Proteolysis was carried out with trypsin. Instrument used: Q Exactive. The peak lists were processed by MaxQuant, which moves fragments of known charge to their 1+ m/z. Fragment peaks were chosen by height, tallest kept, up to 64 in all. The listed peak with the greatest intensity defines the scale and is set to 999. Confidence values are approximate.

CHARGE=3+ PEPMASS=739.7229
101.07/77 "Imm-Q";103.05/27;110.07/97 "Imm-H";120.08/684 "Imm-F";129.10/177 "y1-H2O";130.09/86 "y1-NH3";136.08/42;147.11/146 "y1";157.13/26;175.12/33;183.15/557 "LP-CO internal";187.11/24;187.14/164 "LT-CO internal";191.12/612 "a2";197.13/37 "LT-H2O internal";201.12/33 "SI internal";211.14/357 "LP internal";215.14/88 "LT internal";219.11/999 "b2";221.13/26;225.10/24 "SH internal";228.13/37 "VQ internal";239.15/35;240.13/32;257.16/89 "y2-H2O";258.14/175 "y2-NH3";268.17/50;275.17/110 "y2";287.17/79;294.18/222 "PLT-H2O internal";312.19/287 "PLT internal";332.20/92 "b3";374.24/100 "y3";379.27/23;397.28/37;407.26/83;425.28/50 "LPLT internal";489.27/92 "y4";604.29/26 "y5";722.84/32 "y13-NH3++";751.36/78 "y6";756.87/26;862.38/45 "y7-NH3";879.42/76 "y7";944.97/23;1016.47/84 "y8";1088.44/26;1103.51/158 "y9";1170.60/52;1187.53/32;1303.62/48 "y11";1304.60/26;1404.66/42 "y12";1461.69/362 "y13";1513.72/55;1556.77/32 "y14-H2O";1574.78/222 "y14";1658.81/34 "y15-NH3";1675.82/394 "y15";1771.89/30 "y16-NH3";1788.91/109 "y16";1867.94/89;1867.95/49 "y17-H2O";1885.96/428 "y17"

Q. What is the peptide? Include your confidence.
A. FALPLTIGTSISHQFDDVQK 99%